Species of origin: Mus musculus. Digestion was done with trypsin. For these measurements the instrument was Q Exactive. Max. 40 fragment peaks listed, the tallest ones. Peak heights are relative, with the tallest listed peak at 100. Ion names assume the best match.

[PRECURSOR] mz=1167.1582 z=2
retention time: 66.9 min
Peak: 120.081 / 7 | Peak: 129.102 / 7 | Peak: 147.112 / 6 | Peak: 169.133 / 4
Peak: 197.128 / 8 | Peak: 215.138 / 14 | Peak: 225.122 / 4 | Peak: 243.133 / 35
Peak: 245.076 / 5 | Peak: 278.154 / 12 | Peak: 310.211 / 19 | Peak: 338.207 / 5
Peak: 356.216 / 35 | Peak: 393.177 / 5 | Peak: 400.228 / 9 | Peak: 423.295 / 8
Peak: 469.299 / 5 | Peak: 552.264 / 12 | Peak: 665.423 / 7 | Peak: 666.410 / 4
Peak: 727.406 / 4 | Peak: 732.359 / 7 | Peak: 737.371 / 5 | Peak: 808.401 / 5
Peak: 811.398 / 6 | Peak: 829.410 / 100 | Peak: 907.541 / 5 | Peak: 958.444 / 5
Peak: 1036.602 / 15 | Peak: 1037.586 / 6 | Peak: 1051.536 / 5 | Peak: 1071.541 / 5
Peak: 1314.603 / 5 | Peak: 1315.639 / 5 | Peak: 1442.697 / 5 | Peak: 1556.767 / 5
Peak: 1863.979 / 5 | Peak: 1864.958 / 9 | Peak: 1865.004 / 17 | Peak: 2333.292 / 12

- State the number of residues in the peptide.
  20 residues long.

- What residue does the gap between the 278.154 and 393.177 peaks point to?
  The gap amounts to 115.023; the matching residue is aspartate (D) at residue mass 115.027.

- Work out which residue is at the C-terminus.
  Lysine, symbol K.

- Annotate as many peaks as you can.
  y7 (829.410) | b3 (356.216) | b2 (243.133) | internal-LPV (310.211) | y16 (1865.004) | a2 (215.138) | prec (2333.292) | y2 (278.154) | internal-PPEID (552.264) | internal-LLPV (423.295) | internal-PV (197.128) | b6 (665.423) | y6 (732.359) | y1-18 (129.102) | y18-17(2+) (1037.586) | y7-18 (811.398) | y1 (147.112) | y3 (393.177) | b4 (469.299) | y11 (1314.603) | b3-18 (338.207) | y12 (1442.697) | y9 (1071.541) | y8 (958.444) | b2-18 (225.122) | internal-PV-28 (169.133)

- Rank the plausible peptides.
  ELLLPVLIKDQLEPPEIDMK, 0.99

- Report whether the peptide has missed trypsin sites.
  Yes, 1: after K9.